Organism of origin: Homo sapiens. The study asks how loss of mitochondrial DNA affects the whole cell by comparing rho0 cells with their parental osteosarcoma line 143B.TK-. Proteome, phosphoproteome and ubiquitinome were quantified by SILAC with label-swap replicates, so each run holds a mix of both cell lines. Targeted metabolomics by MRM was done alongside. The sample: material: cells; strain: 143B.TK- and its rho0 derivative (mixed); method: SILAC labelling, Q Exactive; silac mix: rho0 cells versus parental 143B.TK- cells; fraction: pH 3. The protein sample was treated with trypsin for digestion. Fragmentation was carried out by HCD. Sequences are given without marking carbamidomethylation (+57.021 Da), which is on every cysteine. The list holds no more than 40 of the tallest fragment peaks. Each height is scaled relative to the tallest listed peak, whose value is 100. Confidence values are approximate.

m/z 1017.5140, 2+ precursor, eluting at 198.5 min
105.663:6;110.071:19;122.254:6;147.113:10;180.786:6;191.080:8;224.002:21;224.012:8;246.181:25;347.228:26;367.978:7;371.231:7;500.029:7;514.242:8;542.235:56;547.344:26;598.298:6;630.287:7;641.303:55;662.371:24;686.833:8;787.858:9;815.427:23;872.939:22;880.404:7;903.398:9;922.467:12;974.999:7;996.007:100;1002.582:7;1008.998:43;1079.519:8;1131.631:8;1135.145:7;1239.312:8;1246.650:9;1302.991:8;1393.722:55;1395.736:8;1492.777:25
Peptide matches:
1. [Carbamyl]-FVDHVFDEQVIDSLTVK | almost certain
Mods: carbamylation on the N-terminus
Chemical formula: C92H140N22O30
Error: +1.4 ppm
Intensity explained: 69%
Taxon: Homo sapiens
Neutral mass: 2033.013 Da
Order taken from the database: Q9-V10
Fragment ions: y1+ (147.113), y2+ (246.181), y3+ (347.228), y5+ (547.344), y6+ (662.371), y9+ (1002.582), y10+ (1131.631), y11+ (1246.650), y12+ (1393.722), y13+ (1492.777), y14++ (815.427), y15++ (872.939), y16++ (922.467), b1+ (191.080), b4+ (542.235), b5+ (641.303), b7+ (903.398), b10++ (630.287), b11++ (686.833), b13++ (787.858), a4+ (514.242), prec-NH3++ (1008.998), imm H (110.071)